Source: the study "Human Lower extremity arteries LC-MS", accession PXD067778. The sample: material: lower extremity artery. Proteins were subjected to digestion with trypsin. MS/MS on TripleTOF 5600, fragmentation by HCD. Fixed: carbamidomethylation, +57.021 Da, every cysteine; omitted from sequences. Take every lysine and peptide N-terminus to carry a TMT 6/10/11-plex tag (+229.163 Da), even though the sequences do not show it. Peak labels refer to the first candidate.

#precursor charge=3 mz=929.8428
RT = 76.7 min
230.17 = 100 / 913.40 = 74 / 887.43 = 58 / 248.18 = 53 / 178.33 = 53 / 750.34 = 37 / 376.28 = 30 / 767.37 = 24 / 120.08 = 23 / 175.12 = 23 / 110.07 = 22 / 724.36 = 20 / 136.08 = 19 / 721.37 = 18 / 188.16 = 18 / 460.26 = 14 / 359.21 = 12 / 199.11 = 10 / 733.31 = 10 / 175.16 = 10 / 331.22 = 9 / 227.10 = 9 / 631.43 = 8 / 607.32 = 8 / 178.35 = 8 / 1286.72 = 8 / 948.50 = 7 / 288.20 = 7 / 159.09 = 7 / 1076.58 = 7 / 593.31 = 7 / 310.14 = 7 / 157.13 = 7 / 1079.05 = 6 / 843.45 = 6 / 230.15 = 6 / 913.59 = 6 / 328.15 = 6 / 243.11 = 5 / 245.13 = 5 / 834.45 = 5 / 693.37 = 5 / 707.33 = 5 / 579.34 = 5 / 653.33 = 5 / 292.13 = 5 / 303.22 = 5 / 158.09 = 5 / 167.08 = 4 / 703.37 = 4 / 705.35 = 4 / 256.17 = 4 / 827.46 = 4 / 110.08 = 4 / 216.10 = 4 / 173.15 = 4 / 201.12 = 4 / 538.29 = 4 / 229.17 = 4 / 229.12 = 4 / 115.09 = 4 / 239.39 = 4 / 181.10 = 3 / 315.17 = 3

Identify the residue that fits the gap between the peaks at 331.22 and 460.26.
Taking the difference yields 129.04, in agreement with glutamate (E), residue mass 129.04.

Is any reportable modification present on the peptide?
None.

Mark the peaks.
376.28 -> y1 +K; 631.43 -> y4 +AAI; 331.22 -> b1 +T; 460.26 -> b2 +E; 607.32 -> b3 +F; 721.37 -> b4 +N; 834.45 -> b5 +L; 948.50 -> b6 +N; 1076.58 -> b7 +Q; 1079.05 -> b15²⁺; 703.37 -> b4-H2O; 303.22 -> a1; 579.34 -> a3; 120.08 -> immonium F; 136.08 -> immonium Y; 230.17 -> whole tag

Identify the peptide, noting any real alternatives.
1. TEFNLNQYYQRDELLAAIK: 99%

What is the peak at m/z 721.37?
The signal at m/z 721.37 is annotated b4: the first 4 residues (TEFN), charge 1+.

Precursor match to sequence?
m/z calculated: 929.8409. Resulting error: +2.0 ppm.